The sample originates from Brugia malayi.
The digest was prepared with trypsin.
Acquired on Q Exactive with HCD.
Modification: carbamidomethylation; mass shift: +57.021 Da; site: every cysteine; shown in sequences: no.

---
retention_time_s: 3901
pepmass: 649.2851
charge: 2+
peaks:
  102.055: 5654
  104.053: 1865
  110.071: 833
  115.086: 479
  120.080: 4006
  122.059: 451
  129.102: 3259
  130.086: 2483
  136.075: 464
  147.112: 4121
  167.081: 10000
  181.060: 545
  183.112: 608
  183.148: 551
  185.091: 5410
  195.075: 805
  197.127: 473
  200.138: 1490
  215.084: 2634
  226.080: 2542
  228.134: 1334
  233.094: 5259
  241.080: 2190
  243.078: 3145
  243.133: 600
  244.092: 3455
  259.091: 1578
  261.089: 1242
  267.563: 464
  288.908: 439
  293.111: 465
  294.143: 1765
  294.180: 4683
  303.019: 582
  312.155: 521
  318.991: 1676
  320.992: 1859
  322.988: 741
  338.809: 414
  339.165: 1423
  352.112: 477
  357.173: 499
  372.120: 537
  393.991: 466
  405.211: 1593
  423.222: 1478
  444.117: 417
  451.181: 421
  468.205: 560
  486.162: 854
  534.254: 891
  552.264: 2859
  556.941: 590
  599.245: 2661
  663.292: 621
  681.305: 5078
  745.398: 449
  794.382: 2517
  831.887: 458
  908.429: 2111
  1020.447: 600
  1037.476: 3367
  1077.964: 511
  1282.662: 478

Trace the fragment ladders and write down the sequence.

For the precursor at m/z 649.2851 in charge state 2+, the neutral mass is 1296.556 Da.

y series, reading in from the C-terminus, initial value water plus a proton (19.018):
y1 147.112: +128.094 = K
y2 294.180: +147.068 = F
y3 423.222: +129.042 = E
y4 552.264: +129.042 = E
y5 681.305: +129.041 = E
y6 794.382: +113.077 = L/I
y7 908.429: +114.047 = N
y8 1037.476: +129.047 = E
Subtracting the last y ion from MH+: 260.09 = possibly E + M

From these steps alone: (260.09 Da)ENLEEEFK. Leu and Ile weigh the same, so both are written L.

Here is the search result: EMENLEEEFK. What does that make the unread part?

The gap of 260.09 is EM, calculated 260.083.
Whole peptide: calculated 1296.554 Da, measured 1296.556.

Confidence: 0.99
Assignments:
102.055	a1
104.053	imm M
120.080	imm F
129.102	y1-H2O
130.086	y1-NH3
147.112	y1
200.138	internal NL-CO
226.080	internal EN-H2O
228.134	internal NL
233.094	a2
241.080	internal EE-H2O
243.078	b2-H2O
243.133	internal LE
244.092	internal EN
259.091	internal EE
261.089	b2
294.180	y2
339.165	internal ENL-H2O
357.173	internal ENL
372.120	b3-H2O
405.211	y3-H2O
423.222	y3
486.162	b4-H2O
534.254	y4-H2O
552.264	y4
599.245	b5-H2O
663.292	y5-H2O
681.305	y5
794.382	y6
908.429	y7
1020.447	y8-NH3
1037.476	y8